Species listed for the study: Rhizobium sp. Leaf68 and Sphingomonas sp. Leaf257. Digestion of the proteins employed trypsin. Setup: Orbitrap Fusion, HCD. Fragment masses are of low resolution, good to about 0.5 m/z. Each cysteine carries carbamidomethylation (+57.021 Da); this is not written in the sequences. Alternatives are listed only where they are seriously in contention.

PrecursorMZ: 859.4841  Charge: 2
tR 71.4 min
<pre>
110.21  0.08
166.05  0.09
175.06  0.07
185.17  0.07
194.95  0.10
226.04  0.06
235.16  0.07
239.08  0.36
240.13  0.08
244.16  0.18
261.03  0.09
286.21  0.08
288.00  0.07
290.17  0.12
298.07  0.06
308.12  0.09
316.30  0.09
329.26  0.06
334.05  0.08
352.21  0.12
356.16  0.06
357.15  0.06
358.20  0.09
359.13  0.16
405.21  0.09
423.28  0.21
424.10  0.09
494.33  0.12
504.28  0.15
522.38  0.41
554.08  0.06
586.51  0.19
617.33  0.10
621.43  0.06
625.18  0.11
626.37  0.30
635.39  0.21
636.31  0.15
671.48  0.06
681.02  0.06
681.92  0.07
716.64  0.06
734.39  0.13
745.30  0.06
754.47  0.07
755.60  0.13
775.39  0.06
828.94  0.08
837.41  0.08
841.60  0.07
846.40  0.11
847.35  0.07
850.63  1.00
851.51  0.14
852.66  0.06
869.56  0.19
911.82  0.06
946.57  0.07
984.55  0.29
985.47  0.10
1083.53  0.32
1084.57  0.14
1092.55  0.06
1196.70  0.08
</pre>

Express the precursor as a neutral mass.
From (m/z − 1.00728) × 2 we get 1716.954 Da.

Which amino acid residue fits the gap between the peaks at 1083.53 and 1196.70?
It works out to 113.17, which fits leucine or isoleucine (L/I) (residue mass 113.08).

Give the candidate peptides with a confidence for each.
HTLAVIVDNEPGILAR
Certainty: 99%

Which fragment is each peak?
* 175.06 = y(1)
* 239.08 = b(2)
* 334.05 = b(3)-H2O
* 352.21 = b(3)
* 359.13 = y(3)
* 405.21 = b(4)-H2O
* 423.28 = b(4)
* 494.33 = a(5)
* 504.28 = b(5)-H2O
* 522.38 = b(5)
* 617.33 = b(6)-H2O
* 626.37 = y(6)
* 635.39 = b(6)
* 716.64 = b(7)-H2O
* 734.39 = b(7)
* 755.60 = y(7)
* 850.63 = precursor-H2O 2+
* 869.56 = y(8)
* 946.57 = b(9)-NH3
* 984.55 = y(9)
* 985.47 = y(9) isotope
* 1083.53 = y(10)
* 1084.57 = y(10) isotope
* 1092.55 = b(10)
* 1196.70 = y(11)